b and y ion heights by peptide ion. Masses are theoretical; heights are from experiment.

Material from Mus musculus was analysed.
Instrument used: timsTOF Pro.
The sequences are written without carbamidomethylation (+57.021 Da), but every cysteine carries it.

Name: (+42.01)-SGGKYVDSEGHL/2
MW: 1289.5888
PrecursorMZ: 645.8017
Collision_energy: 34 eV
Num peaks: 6
372.19 999 b4
535.25 368 b5
542.26 230 y5
657.28 632 y6
756.35 586 y7
919.42 539 y8

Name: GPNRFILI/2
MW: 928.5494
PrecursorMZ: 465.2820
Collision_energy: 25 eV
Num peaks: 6
425.23 560 b4
572.29 274 b5
661.44 299 y5
685.38 999 b6
775.48 245 y6
798.46 362 b7

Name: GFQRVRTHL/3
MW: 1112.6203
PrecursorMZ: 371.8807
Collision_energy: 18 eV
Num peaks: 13
370.21 114 y3
372.72 155 b6(2+)
391.24 122 y6(2+)
423.24 103 b7(2+)
455.27 174 y7(2+)
489.26 42 b4
491.77 999 b8(2+)
526.31 77 y4
528.81 97 y8(2+)
588.33 77 b5
625.38 82 y5
744.43 18 b6
845.47 58 b7

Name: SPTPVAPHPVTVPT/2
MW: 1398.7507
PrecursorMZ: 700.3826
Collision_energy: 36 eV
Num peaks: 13
316.19 843 y3
417.23 779 y4
482.26 856 b5
553.30 584 b6
613.36 700 y6
650.35 584 b7
787.41 999 b8
847.47 117 y8
884.46 298 b9
918.50 726 y9
983.53 428 b10
1017.57 350 y10
1084.58 700 b11

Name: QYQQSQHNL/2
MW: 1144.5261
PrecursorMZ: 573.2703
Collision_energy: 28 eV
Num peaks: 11
383.20 642 y3
420.19 696 b3
511.26 345 y4
548.25 291 b4
598.29 999 y5
635.28 410 b5
726.35 928 y6
763.34 309 b6
854.41 862 y7
900.40 250 b7
1017.47 291 y8

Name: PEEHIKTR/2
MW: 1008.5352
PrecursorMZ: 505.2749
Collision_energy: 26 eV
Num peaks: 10
356.15 387 b3
404.26 557 y3
493.20 319 b4
517.35 412 y4
606.29 298 b5
654.40 999 y5
734.38 200 b6
783.45 323 y6
835.43 196 b7
912.49 472 y7

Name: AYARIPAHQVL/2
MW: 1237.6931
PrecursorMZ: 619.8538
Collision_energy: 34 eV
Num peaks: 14
306.14 644 b3
359.23 185 y3
462.25 451 b4
496.29 599 y4
567.32 400 y5
575.33 481 b5
664.38 525 y6
672.38 607 b6
743.42 873 b7
777.46 392 y7
880.48 999 b8
933.56 392 y8
1004.60 392 y9
1008.54 252 b9

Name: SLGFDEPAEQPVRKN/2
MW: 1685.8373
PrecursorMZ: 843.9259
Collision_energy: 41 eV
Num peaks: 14
405.21 327 b4
417.26 731 y3
516.33 170 y4
520.24 999 b5
613.38 561 y5
649.28 261 b6
741.44 783 y6
746.34 65 b7
817.37 242 b8
870.48 229 y7
941.52 268 y8
946.42 170 b9
1038.57 65 y9
1074.47 320 b10